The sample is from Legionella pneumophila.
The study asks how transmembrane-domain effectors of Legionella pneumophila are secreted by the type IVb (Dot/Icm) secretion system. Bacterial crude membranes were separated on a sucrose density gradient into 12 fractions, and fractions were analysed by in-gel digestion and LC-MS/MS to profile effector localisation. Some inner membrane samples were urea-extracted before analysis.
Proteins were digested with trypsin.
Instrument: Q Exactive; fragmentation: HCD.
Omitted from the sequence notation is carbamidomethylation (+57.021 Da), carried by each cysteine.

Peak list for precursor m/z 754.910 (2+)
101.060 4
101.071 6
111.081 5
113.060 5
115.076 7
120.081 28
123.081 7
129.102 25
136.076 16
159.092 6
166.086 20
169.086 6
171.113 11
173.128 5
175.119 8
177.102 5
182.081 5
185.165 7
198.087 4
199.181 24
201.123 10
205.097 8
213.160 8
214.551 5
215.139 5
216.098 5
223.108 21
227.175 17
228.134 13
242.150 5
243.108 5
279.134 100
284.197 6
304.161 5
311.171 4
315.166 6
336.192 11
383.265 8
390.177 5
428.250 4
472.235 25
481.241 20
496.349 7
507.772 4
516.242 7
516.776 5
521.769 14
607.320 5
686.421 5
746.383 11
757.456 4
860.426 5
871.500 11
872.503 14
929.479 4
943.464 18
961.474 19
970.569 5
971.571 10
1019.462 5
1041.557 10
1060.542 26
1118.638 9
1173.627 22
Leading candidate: GSYKPNVNTVLIGF, 99%
Calculated mass: 1507.8035 Da
Bond coverage: 7 of 13
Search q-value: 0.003
Observed mass: 1507.805 Da
Ions assigned:
immonium F 120.081
immonium Y 136.076
y(1) 166.086
y(2)-H2O 205.097
y(2) 223.108
int. LIG 284.197
int. PNV 311.171
int. VNT 315.166
y(3) 336.192
int. VLIG 383.265
int. NTVL 428.250
b(9)-H2O 2+ 472.235
b(9) 2+ 481.241
b(5)-NH3 516.242
b(10)-H2O 2+ 521.769
b(7) 746.383
b(8) 860.426
b(9)-H2O 943.464
b(9) 961.474
b(10) 1060.542
b(11) 1173.627